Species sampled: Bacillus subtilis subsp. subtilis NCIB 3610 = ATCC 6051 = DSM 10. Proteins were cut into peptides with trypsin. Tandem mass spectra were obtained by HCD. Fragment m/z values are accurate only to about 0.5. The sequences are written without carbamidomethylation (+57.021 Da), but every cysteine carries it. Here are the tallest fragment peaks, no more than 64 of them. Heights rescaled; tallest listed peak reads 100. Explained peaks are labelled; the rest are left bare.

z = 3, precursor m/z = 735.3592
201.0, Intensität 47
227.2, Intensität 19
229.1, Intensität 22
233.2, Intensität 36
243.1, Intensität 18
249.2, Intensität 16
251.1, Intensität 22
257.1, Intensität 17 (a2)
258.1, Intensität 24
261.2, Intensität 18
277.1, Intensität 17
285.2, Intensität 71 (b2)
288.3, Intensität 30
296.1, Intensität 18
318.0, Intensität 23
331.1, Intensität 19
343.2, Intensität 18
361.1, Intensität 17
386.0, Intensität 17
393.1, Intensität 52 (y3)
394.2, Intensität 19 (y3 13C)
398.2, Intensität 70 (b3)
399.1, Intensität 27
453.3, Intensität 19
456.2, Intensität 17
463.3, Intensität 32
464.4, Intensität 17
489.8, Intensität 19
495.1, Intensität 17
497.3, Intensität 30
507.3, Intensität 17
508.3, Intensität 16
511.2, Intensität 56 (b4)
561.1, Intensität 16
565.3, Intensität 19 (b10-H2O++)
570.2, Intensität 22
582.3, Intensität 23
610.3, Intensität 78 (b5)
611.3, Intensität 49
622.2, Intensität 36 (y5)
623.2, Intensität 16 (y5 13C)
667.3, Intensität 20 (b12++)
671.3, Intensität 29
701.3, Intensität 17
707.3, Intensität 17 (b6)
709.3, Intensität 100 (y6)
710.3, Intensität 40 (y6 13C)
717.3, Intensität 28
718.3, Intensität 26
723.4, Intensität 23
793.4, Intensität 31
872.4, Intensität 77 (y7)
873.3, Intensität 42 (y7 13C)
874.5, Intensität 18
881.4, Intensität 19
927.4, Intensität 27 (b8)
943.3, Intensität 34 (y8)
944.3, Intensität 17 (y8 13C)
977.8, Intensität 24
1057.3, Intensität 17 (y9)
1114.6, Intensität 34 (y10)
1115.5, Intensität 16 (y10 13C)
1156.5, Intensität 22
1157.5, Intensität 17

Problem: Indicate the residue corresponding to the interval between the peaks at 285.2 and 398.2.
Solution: Peak-to-peak difference 113.0; matches leucine or isoleucine (L/I), residue mass 113.1.

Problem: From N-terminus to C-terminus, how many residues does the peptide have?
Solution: 19 residues long.

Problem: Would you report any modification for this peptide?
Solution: None.

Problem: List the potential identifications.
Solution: FHLLVPYGYGNAYSNDAFR
Match probability: 99%

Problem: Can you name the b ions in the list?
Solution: b2, b3, b4, b5, b6, b8 and b12.

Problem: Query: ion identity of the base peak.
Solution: Identity of m/z 709.3: y6 - the last 6 residues (SNDAFR), charge 1+.